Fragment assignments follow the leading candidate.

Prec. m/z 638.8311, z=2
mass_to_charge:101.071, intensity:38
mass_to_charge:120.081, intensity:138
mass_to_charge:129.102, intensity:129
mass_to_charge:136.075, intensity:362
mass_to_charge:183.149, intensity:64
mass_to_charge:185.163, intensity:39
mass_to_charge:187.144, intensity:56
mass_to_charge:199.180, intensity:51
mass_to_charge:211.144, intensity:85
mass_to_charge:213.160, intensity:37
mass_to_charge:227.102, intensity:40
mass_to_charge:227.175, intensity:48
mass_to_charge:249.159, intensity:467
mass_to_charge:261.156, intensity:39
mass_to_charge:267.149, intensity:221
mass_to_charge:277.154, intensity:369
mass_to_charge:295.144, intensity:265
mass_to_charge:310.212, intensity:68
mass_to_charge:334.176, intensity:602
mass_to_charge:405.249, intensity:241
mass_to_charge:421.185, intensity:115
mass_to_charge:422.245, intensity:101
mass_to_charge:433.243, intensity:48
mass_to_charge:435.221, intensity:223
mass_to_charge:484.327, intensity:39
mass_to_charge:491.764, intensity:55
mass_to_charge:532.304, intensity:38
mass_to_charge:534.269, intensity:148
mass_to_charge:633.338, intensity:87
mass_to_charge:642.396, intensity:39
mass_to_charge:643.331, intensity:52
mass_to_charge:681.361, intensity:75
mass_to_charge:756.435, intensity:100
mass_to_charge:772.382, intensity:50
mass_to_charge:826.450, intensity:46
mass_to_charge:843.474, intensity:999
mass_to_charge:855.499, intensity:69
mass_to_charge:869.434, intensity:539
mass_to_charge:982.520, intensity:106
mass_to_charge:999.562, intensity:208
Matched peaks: y6 772.38 | y7 869.43 | y7 2+ 435.22 | y8 982.52 | y8 2+ 491.76 | b2 295.14 | a2 267.15 | immonium F 120.08
Peptide: FFLPEEEIPR
Match confidence: 0.90
Modified residues: none; Molecular formula: C61H89N13O17; Mass error: -1.8 ppm; Protein: Tryptophan synthase beta chain (trpB, A0A3E4IAD5); Taxon: Bacteroides intestinalis; Neutral mass: 1275.648 Da; Residues whose order the peaks leave open: E5-R10
Another precursor seems to contribute: YLGVPLVLC[+57.0215]NK, 2+, precursor 638.36. Ions: y2 261.16 | b2 277.15 | b3 334.18 | y3 421.19 | b4 433.24 | y4 534.27 | y5 633.34 | y7 843.47 | y9 999.56

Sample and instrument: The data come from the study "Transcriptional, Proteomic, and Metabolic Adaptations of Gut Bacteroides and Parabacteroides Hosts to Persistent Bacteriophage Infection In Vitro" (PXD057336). The peptides come from proteins digested with trypsin. Recorded with HCD fragmentation (instrument: Orbitrap Exploris 480).